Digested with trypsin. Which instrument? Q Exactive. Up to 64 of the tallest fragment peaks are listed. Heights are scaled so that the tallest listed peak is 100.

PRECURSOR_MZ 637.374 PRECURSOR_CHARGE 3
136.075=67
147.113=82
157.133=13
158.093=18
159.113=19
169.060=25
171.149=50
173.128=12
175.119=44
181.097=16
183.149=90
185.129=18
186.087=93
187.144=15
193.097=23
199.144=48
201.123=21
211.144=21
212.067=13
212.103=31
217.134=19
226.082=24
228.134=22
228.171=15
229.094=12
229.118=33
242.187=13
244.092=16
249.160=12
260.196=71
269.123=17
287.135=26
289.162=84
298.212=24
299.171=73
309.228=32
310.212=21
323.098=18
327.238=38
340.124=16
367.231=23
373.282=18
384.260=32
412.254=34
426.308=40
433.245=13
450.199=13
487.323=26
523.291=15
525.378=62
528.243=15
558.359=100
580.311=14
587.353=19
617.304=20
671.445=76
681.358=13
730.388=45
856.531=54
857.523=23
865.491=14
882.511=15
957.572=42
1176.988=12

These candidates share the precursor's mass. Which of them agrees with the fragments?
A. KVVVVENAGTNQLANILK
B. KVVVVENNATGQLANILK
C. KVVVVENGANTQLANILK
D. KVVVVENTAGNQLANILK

Choose B, KVVVVENNATGQLANILK.

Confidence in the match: 99%
Peak labels: [(558.359, "y5"), (147.113, "y1"), (671.445, "y6"), (299.171, "internal-GQL"), (260.196, "y2"), (525.378, "b5"), (856.531, "y8"), (957.572, "y9"), (426.308, "b4"), (327.238, "b3"), (412.254, "internal-LANI"), (309.228, "b3-H2O"), (287.135, "internal-NAT"), (487.323, "y4"), (298.212, "internal-VVV"), (211.144, "b2-NH3"), (310.212, "b3-NH3"), (373.282, "y3"), (269.123, "internal-NAT-H2O"), (882.511, "b8"), (187.144, "y3++"), (228.171, "b2"), (433.245, "b8-NH3++"), (242.187, "y2-H2O")]